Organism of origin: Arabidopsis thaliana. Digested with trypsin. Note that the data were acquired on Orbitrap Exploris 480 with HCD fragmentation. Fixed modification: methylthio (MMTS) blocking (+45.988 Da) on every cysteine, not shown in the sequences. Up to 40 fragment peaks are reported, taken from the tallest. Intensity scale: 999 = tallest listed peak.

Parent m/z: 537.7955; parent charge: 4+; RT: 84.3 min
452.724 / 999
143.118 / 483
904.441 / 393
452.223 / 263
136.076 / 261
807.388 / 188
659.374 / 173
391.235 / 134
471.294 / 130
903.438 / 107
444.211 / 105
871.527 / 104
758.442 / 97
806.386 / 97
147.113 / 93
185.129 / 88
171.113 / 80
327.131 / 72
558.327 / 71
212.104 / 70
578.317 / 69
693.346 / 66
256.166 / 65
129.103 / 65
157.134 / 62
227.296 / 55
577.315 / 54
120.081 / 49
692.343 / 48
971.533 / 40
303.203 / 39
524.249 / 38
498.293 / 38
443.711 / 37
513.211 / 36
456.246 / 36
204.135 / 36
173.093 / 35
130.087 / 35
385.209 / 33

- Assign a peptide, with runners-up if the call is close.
  LAALEASGSTNYVLVTSPAVGK (99%)

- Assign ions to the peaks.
  y(1) (147.113); y(2) (204.135); y(3) (303.203); y(5) (471.294); y(6) (558.327); y(7) (659.374); y(8) (758.442); y(9) (871.527); b(2) (185.129); b(3) (256.166); b(5) (498.293); y(1)-H2O (129.103); y(1)-NH3 (130.087); a(2) (157.134); AALE internal (385.209); Y immonium (136.076)

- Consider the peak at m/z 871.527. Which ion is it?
  You are looking at y(9) at m/z 871.527, which corresponds to the last 9 residues (LVTSPAVGK), charge 1+.

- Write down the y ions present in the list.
  y1, y2, y3, y5, y6, y7, y8 and y9.

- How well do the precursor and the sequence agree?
  Referenced to the computed m/z of 537.7941, the error is +2.6 ppm.

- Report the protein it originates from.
  AT3g56130/F18O21_90 (BLP3, Q93W03), residues 182 to 203 (other genes whose proteins hold it: 1).